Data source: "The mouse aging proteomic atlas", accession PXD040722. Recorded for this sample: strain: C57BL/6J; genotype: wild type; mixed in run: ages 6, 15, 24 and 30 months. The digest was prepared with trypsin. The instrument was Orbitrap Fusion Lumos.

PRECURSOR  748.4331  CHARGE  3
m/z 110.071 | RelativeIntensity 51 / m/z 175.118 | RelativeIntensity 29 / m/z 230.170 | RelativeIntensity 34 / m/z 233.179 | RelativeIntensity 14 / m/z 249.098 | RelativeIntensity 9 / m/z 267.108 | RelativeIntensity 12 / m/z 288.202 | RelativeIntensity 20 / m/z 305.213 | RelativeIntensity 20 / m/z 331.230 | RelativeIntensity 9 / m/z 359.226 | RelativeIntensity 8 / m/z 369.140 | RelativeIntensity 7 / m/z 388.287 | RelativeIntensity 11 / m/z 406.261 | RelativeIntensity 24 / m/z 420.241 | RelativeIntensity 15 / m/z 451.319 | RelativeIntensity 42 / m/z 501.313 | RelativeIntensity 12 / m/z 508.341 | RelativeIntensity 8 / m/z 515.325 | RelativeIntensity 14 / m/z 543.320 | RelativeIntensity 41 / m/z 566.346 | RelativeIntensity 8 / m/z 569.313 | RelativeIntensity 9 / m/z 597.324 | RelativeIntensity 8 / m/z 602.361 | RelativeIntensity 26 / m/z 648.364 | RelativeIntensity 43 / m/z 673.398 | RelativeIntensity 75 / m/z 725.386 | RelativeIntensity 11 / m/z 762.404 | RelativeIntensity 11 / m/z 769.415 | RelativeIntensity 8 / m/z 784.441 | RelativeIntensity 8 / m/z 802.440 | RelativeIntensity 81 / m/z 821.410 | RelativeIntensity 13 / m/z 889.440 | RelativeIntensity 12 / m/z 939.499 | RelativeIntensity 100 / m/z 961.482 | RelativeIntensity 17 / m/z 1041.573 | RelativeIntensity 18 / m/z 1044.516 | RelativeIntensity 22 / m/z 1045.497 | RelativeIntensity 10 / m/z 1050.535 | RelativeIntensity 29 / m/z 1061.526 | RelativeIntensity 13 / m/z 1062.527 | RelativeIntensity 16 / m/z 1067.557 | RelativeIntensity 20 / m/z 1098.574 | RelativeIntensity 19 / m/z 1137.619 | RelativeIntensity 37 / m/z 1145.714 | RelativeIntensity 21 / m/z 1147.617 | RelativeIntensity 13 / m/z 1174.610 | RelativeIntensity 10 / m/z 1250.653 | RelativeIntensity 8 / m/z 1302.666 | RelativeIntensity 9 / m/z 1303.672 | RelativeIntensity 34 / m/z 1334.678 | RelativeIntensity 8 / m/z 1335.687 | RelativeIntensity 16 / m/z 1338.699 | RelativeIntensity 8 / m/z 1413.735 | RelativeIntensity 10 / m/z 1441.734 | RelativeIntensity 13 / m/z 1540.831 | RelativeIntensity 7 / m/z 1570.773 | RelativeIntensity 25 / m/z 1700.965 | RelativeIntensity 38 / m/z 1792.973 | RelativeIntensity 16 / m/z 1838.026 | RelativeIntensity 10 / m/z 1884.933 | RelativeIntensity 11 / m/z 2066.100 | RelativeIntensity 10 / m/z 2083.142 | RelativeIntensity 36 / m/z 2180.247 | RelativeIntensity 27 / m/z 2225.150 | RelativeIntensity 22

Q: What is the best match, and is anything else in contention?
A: (+304.21)-THPETLDK(+304.21)FDK(+304.21)
Match probability: 0.99
Other possibilities: none

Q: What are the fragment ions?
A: 110.07 immonium H | 451.32 y(1) | 543.32 b(2) | 1700.97 y(9) | 406.26 b(1) | 1145.71 y(4) | 305.21 tag ion | 1098.57 b(7) | 1792.97 b(10) | 515.33 a(2) | 1838.03 y(10) | 566.35 y(2) | 769.42 b(4)

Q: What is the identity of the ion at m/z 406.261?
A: The m/z 406.261 peak is b(1), meaning the first residue (T), charge 1+.

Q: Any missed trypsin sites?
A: Missed cleavage count: 1; located after K8.